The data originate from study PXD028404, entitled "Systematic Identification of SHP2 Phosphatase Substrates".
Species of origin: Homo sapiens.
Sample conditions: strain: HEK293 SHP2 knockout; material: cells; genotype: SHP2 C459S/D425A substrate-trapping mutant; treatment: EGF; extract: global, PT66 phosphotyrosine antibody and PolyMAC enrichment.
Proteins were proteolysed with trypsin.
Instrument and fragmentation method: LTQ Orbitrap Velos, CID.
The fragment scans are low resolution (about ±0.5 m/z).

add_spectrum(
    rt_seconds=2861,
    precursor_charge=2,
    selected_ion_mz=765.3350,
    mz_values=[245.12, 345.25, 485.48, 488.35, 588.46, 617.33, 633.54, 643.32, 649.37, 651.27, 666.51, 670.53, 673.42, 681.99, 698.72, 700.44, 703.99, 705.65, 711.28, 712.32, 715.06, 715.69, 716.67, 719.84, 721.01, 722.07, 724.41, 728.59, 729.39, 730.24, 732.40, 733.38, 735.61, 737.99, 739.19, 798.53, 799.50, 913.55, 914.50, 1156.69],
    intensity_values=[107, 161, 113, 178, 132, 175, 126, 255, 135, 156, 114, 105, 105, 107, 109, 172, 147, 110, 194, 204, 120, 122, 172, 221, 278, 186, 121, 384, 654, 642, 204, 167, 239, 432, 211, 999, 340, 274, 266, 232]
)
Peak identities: 345.25 y3 +VAR | 588.46 y4 +Y[Phospho] | 798.53 y6 +PL | 913.55 y7 +D | 1156.69 y10 +GGE | 643.32 y11^2 +E | 245.12 b2 +ML | 488.35 b5 +EGG | 617.33 b6 +E | 732.40 b7 +D | 799.50 y6 13C
Ranking:
  MLEGGEDPLY[Phospho]VAR, 0.99
Formula: C63H101N16O24PS; Monoisotopic mass: 1528.6633 Da; Intensity explained: 33%; Backbone bonds with an ion: 7 of 12; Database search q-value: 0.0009; Protein: ATPase WRNIP1 (WRNIP1, Q96S55); Measured neutral mass: 1528.655 Da